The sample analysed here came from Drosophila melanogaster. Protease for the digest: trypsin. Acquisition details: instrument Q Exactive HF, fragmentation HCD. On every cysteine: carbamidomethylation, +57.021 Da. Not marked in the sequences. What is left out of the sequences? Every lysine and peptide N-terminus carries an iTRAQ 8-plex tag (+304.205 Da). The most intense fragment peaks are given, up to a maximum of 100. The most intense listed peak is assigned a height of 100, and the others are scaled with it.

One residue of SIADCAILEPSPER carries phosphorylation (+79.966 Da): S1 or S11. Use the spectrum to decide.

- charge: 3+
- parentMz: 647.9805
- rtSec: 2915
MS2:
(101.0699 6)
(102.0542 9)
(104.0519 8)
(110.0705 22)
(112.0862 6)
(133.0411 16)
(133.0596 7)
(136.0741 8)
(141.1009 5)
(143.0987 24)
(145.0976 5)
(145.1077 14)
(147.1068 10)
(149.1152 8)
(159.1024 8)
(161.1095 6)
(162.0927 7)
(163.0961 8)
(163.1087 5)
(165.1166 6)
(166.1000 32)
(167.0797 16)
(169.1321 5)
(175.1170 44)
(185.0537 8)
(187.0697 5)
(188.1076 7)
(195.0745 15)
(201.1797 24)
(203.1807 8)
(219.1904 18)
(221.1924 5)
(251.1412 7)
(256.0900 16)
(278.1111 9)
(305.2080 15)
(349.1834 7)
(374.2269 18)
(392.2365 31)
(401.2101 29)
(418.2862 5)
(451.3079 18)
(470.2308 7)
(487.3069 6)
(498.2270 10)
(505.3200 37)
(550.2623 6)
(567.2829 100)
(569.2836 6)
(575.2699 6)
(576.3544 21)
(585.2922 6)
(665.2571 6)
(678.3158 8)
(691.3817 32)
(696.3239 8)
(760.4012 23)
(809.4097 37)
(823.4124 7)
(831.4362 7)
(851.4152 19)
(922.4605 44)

Evidence: b2 at 505.3200, b4 at 691.3817 and b6 at 922.4605. Fits S11. Does not fit S1. S11 carries the modification: SIADCAILEPS(+79.97)PER.

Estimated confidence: very strong, 99%
Fragment matches: Imm-E = 102.0542, Imm-R-NH3 = 112.0862, Imm-C(cam) = 133.0411, y1 = 175.1170, int(AD) = 187.0697, intact tag = 305.2080, b1 = 392.2365, y3 = 401.2101, y4-H3PO4 = 470.2308, b2-H2O = 487.3069, b2 = 505.3200, y5-H3PO4 = 567.2829, b3 = 576.3544, y5 = 665.2571, b4 = 691.3817, y6-H3PO4 = 696.3239, y7-H3PO4 = 809.4097, b5 = 851.4152, b6 = 922.4605